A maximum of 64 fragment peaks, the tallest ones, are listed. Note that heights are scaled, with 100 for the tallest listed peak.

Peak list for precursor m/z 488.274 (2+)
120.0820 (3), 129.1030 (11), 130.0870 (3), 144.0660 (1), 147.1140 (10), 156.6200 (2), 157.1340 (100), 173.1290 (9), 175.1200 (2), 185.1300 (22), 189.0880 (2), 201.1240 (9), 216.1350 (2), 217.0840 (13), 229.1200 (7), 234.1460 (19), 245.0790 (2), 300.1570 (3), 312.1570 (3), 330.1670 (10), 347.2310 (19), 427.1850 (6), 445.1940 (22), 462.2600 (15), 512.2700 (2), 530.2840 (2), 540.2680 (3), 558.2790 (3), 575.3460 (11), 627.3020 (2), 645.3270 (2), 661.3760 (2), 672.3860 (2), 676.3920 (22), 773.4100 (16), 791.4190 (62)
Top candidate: ALDTLDLSK (confidence 99%)
Matched intensity: 92%
Bonds covered: 7 of 8
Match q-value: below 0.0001
Precursor neutral mass: 974.533 Da
Residues whose order the peaks leave open: A1-L2
Explained peaks:
a2 157.1340
y7 791.4190
b2 185.1300
DTLD internal 445.1940
y6 676.3920
y2 234.1460
y3 347.2310
y7-H2O 773.4100
y4 462.2600
DT internal 217.0840
y1-H2O 129.1030
y5 575.3460
LDT internal 330.1670
y1 147.1140
LS internal 201.1240
LS-CO internal 173.1290
LD internal 229.1200
LDT-H2O internal 312.1570
b3 300.1570
y1-NH3 130.0870
y2-H2O 216.1350
DT-CO internal 189.0880

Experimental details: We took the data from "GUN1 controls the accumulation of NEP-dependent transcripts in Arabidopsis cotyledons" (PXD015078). Organism of origin: Arabidopsis thaliana. The sample: strain: Col-0; genotype: wild type; material: seedlings (cotyledons); treatment: lincomycin; time: 6 days after sowing; extract: soluble protein fraction. Digestion protease: trypsin. Recorded on Q Exactive.